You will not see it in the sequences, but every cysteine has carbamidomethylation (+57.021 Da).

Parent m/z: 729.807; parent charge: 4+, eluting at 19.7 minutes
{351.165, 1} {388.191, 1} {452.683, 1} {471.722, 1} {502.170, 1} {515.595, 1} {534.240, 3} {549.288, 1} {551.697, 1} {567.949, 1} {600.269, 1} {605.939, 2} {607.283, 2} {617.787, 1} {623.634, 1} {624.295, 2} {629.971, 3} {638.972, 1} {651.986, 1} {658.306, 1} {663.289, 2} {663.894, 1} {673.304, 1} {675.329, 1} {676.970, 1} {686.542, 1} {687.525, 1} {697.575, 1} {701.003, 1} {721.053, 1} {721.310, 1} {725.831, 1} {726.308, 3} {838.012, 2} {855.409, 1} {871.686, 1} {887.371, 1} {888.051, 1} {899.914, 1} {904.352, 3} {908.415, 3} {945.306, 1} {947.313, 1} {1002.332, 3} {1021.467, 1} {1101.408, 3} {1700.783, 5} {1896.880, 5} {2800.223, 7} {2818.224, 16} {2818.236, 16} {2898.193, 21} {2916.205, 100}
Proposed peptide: EKEEKESEDKPEIEDVGS(ph)DEEEEK
Estimated probability: 0.90
Alternative assignments: none
Modifications: phosphorylation on S18
Molecular formula: C115H183N28O58P
Share of listed intensity explained: 57%
Backbone bonds with an ion: 7 of 23
Source protein: Heat shock protein HSP 90-alpha (HSP90AA1, P07900)
Protein's organism: Homo sapiens
Fragment annotation: 2916.205 precursor; 1896.880 b16-18; 1700.783 b14; 1101.408 y9; 1002.332 y8; 534.240 y4; 908.415 b15(2+); 904.352 y8-98; 838.012 b21(3+); 605.939 b15(3+); 663.289 y5; 945.306 y7; 899.914 b15-17(2+); 721.310 b12-17(2+); 638.972 b16(3+); 452.683 y8-98(2+)

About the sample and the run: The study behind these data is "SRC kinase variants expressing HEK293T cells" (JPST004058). The sample analysed here came from Homo sapiens. Lysate digested with EasyPep Mini kit; phosphopeptides enriched with High-Select TiO2 kit; LC-MS/MS. Recorded for this sample: strain: HEK293T; material: cell lysate; extract: TiO2 phosphopeptide enrichment. Proteins were digested with trypsin.